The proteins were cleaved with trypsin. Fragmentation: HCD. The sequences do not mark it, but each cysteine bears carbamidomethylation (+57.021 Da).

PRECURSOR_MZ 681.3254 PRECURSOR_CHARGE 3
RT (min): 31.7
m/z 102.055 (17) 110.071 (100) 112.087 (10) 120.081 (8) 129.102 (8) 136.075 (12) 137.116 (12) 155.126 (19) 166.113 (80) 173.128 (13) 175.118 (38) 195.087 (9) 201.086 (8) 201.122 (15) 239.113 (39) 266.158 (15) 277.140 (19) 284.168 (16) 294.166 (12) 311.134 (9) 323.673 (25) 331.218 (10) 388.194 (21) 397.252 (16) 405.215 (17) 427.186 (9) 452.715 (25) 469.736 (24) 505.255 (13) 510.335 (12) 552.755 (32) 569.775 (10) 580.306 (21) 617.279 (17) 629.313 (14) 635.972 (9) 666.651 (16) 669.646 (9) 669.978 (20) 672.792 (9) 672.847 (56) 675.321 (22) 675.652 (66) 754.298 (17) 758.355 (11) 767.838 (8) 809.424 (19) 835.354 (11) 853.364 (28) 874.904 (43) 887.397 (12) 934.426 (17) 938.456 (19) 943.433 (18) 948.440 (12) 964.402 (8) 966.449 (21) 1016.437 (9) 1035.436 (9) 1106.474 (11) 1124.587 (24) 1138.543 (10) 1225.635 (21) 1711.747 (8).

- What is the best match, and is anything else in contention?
  HRTLTAEEAEEEWERR [near certain]

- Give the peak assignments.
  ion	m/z
immonium E	102.06
immonium H	110.07
immonium R-NH3	112.09
y2^2	166.11
y1	175.12
int. AE	201.09
b2-NH3	277.14
b2	294.17
y4^2	323.67
y2	331.22
y5^2	388.19
b7^2	405.22
y6^2	452.72
b8^2	469.74
b9^2	505.26
y8^2	552.76
b10^2	569.78
y9^2	617.28
y4-NH3	629.31
y10-H2O^2	672.79
precursor-H2O^3	675.32
precursor-NH3^3	675.65
y5-NH3	758.36
y12^2	767.84
b7	809.42
y14^2	874.90
y6-NH3	887.40
b15^2	934.43
y7-NH3	1016.44
b10	1138.54
b14	1711.75

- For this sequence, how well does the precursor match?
  The computed m/z is 681.3277; the error is therefore -3.4 ppm.

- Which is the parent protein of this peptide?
  General transcription factor IIF subunit 1 (GTF2F1, P35269), residues 152 to 167.